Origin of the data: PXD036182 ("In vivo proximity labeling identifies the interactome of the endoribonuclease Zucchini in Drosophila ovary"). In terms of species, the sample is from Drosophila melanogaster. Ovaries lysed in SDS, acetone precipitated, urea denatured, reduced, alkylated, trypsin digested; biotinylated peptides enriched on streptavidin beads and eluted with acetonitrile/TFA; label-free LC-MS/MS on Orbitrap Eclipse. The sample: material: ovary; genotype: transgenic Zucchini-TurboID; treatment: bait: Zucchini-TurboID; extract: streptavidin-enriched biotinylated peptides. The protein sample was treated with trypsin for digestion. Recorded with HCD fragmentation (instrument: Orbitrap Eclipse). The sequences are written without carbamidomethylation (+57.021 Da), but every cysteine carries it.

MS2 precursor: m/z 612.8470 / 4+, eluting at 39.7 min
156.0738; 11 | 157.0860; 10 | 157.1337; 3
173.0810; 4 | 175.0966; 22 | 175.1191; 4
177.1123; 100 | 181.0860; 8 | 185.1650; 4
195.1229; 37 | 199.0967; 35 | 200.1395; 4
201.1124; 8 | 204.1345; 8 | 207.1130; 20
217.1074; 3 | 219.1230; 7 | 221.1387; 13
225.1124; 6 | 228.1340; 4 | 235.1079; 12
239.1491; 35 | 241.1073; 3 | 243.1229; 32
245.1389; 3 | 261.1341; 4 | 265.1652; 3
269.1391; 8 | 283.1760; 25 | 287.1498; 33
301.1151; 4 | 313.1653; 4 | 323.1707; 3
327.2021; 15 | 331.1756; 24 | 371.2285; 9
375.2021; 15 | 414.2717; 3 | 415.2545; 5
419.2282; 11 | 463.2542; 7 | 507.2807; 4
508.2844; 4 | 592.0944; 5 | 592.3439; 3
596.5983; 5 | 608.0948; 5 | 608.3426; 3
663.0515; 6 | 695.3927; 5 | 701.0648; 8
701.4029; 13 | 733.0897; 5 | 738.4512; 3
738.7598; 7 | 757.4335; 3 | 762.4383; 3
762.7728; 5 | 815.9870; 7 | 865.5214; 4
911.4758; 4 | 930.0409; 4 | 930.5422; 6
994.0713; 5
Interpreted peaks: 204.1345 -> y2 +GK, 815.9870 -> y14²⁺, 865.5214 -> y15²⁺ +V, 930.0409 -> y16²⁺ +E, 994.0713 -> y18²⁺ +GA, 663.0515 -> y18³⁺, 701.0648 -> y19³⁺ +N, 738.7598 -> y20³⁺ +L, 762.4383 -> y21³⁺ +A, 235.1079 -> b2 +YA, 371.2285 -> y7-NH3²⁺, 207.1130 -> a2, 608.3426 -> precursor-H2O⁴⁺, 701.4029 -> y19³⁺ M+1, 762.7728 -> y21³⁺ M+1, 930.5422 -> y16²⁺ M+1
Interpretation: YALNGAEVTKIVM[+15.9949]QRLVKVDGK
Assignment confidence: probable
Molecular formula: C108H186N30O32S
Precursor error: +0.8 ppm
Matched intensity: 17%
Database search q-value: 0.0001
From protein: Small ribosomal subunit protein eS4 (RpS4, P41042)
Position in protein: 54-75
Precursor neutral mass: 2447.359 Da
Stretches of unproven order: G5-A6, T9-D20, G21-K22